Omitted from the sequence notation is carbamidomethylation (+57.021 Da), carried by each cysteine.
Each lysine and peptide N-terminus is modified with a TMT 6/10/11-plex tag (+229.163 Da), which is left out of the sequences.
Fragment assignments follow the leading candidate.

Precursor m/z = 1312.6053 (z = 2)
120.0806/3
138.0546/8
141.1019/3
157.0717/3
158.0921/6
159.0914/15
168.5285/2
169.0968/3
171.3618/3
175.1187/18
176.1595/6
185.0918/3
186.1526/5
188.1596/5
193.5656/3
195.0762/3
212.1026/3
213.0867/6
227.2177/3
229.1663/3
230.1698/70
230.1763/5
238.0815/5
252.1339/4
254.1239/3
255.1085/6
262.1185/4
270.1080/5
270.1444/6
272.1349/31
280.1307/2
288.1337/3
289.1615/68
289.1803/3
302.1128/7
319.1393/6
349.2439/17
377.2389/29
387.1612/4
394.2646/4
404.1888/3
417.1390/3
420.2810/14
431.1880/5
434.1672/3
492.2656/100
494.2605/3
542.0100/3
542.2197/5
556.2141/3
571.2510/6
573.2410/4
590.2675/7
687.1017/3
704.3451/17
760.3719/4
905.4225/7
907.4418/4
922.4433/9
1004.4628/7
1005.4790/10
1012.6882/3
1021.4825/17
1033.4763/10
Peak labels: 175.1187 is y1 +R | 289.1615 is y2 +N | 404.1888 is y3 +D | 590.2675 is y4 +W | 760.3719 is y6 +GI | 907.4418 is y7 +F | 1021.4825 is y8 +N | 377.2389 is b1 +F | 492.2656 is b2 +D | 704.3451 is b4 +PD | 905.4225 is b7 +GSG | 1033.4763 is b8 +Q | 158.0921 is y1-NH3 | 272.1349 is y2-NH3 | 387.1612 is y3-NH3 | 573.2410 is y4-NH3 | 1004.4628 is y8-NH3 | 349.2439 is a1 | 1005.4790 is a8 | 141.1019 is int PA-CO | 169.0968 is int PA | 185.0918 is int DP-CO | 213.0867 is int DP | 252.1339 is int PAT-H2O | 262.1185 is int NF | 270.1080 is int PDG | 270.1444 is int PAT | 288.1337 is int TW | 302.1128 is int WD | 319.1393 is int NFG | 434.1672 is int DNFG | 542.2197 is int PDGSGQ | 571.2510 is int PATWD | 120.0806 is immonium F | 159.0914 is immonium W | 230.1698 is cleaved tag
What it could be:
#1 FDPDGSGQPATWDNFGIWDNR - 99%
Monoisotopic mass: 2623.1931 Da; Mass error: +1.1 ppm; Share of listed intensity explained: 81%; Bond coverage: 12 of 20; Neutral mass: 2623.196 Da

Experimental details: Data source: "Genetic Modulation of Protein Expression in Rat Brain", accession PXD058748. The sample was sourced from Rattus norvegicus. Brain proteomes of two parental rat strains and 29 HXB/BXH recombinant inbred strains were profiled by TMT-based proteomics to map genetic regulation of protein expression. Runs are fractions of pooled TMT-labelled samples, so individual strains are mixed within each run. Recorded for this sample: material: whole brain. Digestion: trypsin. MS instrument: Orbitrap Fusion | fragmentation: HCD.